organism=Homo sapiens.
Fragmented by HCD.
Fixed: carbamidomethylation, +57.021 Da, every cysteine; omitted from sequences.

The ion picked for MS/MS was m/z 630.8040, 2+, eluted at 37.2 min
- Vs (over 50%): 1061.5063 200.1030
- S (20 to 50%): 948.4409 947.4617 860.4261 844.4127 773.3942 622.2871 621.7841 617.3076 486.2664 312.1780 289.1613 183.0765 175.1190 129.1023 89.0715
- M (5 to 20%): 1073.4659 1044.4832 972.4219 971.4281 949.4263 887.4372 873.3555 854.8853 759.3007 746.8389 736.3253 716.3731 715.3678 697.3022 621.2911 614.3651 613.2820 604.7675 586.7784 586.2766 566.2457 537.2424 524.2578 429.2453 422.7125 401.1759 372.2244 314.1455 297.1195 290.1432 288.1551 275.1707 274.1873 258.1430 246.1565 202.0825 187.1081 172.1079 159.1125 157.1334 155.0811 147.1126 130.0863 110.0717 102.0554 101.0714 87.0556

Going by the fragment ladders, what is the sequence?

The precursor m/z of 630.8040 at charge 2+ translates to a neutral mass of 1259.593 Da.

y series read C-terminus first; origin at water plus a proton (19.018):
y1 147.1126: +128.0948 = K
y2 275.1707: +128.0581 = Q
y3 372.2244: +97.0537 = P
y4 429.2453: +57.0209 = G
y5 486.2664: +57.0211 = G
y6 617.3076: +131.0412 = M
y7 716.3731: +99.0655 = V
y8 773.3942: +57.0211 = G
y9 860.4261: +87.0319 = S
y10 947.4617: +87.0356 = S
y11 1061.5063: +114.0446 = N
The whole peptide (MH+) lies 199.09 above the last y ion, matching tentatively A + Q, order unknown

b series | from N-terminus | start H+ (1.007):
b2 200.1030: +199.0957 = tentatively A + Q, order unknown
b3 314.1455: +114.0425 = N
b4 401.1759: +87.0304 = S

Sequence with mass gaps: [gap 199.0957]NSSGVMGGPQK.

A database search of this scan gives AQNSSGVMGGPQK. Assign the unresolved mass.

Gap 199.0957 -> AQ (199.096)
Peptide mass: 1259.593 Da (calculated).

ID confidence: very strong, 99%
Identified fragments:
87.0556	imm N
101.0714	imm Q
129.1023	y1-H2O
130.0863	y1-NH3
147.1126	y1
155.0811	int(GP)
172.1079	a2
183.0765	b2-NH3
200.1030	b2
202.0825	int(NS)
258.1430	y2-NH3
275.1707	y2
297.1195	b3-NH3
314.1455	b3
372.2244	y3
401.1759	b4
429.2453	y4
486.2664	y5
586.2766	y12-H2O++
586.7784	y12-H2O++ isotope
617.3076	y6
622.2871	prec-NH3++
716.3731	y7
773.3942	y8
860.4261	y9
947.4617	y10
1044.4832	y11-NH3
1061.5063	y11